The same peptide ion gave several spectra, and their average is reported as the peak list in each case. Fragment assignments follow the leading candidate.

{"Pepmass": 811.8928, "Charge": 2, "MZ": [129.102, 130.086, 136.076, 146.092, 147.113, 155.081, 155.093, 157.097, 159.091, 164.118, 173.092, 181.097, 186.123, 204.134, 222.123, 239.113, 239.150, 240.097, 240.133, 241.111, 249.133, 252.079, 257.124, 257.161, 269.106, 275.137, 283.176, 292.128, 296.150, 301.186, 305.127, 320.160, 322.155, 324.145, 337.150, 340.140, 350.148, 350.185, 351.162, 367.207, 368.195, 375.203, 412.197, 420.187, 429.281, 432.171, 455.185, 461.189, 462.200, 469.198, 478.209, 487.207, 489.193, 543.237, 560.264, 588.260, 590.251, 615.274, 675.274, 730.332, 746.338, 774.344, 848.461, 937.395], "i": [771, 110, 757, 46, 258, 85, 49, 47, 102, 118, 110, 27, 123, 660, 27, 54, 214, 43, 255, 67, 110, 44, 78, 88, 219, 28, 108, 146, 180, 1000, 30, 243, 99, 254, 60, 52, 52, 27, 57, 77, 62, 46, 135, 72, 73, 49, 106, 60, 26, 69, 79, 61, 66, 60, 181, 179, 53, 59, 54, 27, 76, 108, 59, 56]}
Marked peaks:
147.113  y1
204.134  y2
301.186  y3
429.281  y4
157.097  b2
320.160  b3
588.260  b5
774.344  b6
937.395  b7
469.198  b7++
130.086  y1-NH3
186.123  y2-H2O
283.176  y3-H2O
730.332  b12-NH3++
129.102  a2
560.264  a5
746.338  a6
155.081  internal-PG
241.111  internal-MH-CO
269.106  internal-MH
292.128  internal-YQ
296.150  internal-HW-CO
322.155  internal-WY-CO
324.145  internal-HW
350.148  internal-WY
432.171  internal-YMH
455.185  internal-MHW
478.209  internal-WYQ
487.207  internal-HWY
489.193  internal-GYMH
615.274  internal-HWYQ
136.076  Imm-Y
159.091  Imm-W
Peptide: VGYMHWYQQ[Deamidated]KPGK
Probability: 0.50
Also possible: VGYMHWYQ[Deamidated]QKPGK, 0.50

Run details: Fragmentation | HCD.